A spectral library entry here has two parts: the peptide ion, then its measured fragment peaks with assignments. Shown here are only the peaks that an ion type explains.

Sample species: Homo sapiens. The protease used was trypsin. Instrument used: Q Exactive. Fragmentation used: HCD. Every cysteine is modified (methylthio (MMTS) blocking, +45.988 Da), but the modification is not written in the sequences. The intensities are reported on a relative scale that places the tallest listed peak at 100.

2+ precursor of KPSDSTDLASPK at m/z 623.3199
86.097,7 imm(L/I)
101.108,26 a1
129.102,82 y1-H2O
130.086,7 y1-NH3
147.112,16 y1
157.097,6 internal-PS-CO
185.092,9 internal-PS
208.145,5 b2-H2O
209.128,10 b2-NH3
226.155,59 b2
244.165,100 y2
300.120,5 internal-PSD
313.189,5 b3
331.198,32 y3
402.236,3 y4
428.213,7 b4
492.739,2 b10-H2O 2+
497.307,2 y5-H2O
515.248,2 b5
515.318,21 y5
550.269,7 b11 2+
559.272,60 y11 2+
603.229,6 internal-PSDSTD
614.315,67 prec-H2O 2+
614.810,70 prec-NH3 2+
630.344,5 y6
713.306,2 b7-H2O
714.292,3 b7-NH3
818.421,21 y8
844.406,3 b8
915.440,13 b9
933.448,16 y9
984.460,12 b10-H2O
1002.472,39 b10
1020.483,42 y10
1099.527,7 b11
1117.536,86 y11
Certainty: 0.99

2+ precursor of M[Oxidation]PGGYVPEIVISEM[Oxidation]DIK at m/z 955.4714
136.076,15 imm(Y)
147.113,6 y1
181.098,7 b2-CH4SO
201.124,3 internal-IS
212.103,3 internal-PGG
217.100,3 a2
221.092,3 internal-GY
227.103,5 internal-PE
238.119,3 b3-CH4SO
245.096,20 b2
260.197,6 y2
278.114,7 internal-GGY
295.141,7 b4-CH4SO
302.117,3 b3
340.189,3 internal-PEI
359.138,11 b4
375.167,11 internal-PGGY
439.255,6 internal-VPEI
458.203,12 b5-CH4SO
458.260,3 y4-CH4SO
474.234,8 internal-PGGYV
494.207,13 a5
522.200,29 b5
522.263,3 y4
552.342,3 internal-PEIVI
557.273,35 b6-CH4SO
593.278,16 a6
603.262,8 b6-H2O
621.271,47 b6
645.336,7 y11 2+
674.339,5 y6-CH4SO
738.332,14 y6
851.419,12 y7
923.472,16 prec-CH4SO 2+
946.463,9 prec-H2O 2+
1192.618,2 y10
1225.670,42 y11-CH4SO
1289.667,100 y11
1388.737,15 y12
1551.797,3 y13
1608.819,5 y14
Certainty: 0.99

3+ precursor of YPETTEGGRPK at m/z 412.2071
102.055,25 imm(E)
129.102,13 y1-H2O
130.086,7 y1-NH3
136.075,100 imm(Y)
147.112,10 y1
185.091,4 internal-TT-H2O
187.071,1 internal-EG
199.107,16 internal-PE-CO
203.102,5 internal-TT
213.086,3 internal-ET-H2O
226.154,4 y2-H2O
227.102,21 internal-PE
231.096,2 internal-ET
233.128,5 a2
244.165,10 y2
257.657,13 y5 2+
261.123,5 b2
271.151,5 internal-GGR
310.139,7 internal-PET-H2O
313.173,6 y6-H2O 2+
328.149,6 internal-PET
357.851,25 y10 3+
372.702,2 y7 2+
423.227,5 y8 2+
429.196,2 internal-PETT
457.288,5 y4
473.205,2 b4-H2O
478.742,6 y9-H2O 2+
487.749,5 y9 2+
497.279,1 y5-NH3
514.308,34 y5
527.268,7 y10-H2O 2+
536.274,19 y10 2+
574.249,3 b5-H2O
625.337,3 y6-H2O
643.351,11 y6
744.398,8 y7
845.445,12 y8
974.490,4 y9
Certainty: 0.99

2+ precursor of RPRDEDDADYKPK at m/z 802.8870
129.102,16 y1-H2O
226.154,15 y2-H2O
244.165,61 y2
254.161,17 b2
292.164,5 internal-YK
372.256,4 y3
410.261,4 b3
525.289,16 b4
535.323,39 y4
535.729,31 b9 2+
681.306,81 b11 2+
721.384,13 y6
724.836,4 y12 2+
729.833,3 b12 2+
730.334,5 b12 2+ isotope
769.356,16 b6
793.879,91 prec-H2O 2+
794.380,100 prec-NH3 2+
836.411,6 y7
867.359,4 b7-NH3
884.385,12 b7
951.440,4 y8
1052.439,6 b9-H2O
1053.424,13 b9-NH3
1070.446,27 b9
1080.490,9 y9
1216.494,4 b10-NH3
1344.578,4 b11-NH3
Certainty: 0.99

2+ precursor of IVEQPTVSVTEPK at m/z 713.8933
101.071,13 imm(Q)
102.055,10 imm(E)
129.102,11 y1-H2O
147.113,7 y1
171.112,6 internal-PT-CO
173.128,6 internal-TV-CO
181.097,8 internal-PT-H2O
185.165,90 a2
199.107,8 internal-PT
201.123,6 internal-TV
213.159,68 b2
226.154,5 y2-H2O
229.117,8 internal-VE
240.097,32 internal-EQ-H2O
244.165,28 y2
258.108,30 internal-EQ
324.191,2 b3-H2O
342.202,21 b3
355.196,5 y3-H2O
357.177,11 internal-VEQ
373.206,6 y3
470.259,8 b4
474.255,11 y4
479.266,19 y9 2+
534.291,12 y10-H2O 2+
567.309,2 b5
573.324,4 y5
660.358,25 y6
759.423,6 y7
860.470,8 y8
957.523,100 y9
1068.558,8 y10-NH3
1085.578,7 y10
1196.605,4 y11-H2O
1214.623,16 y11
Certainty: 0.99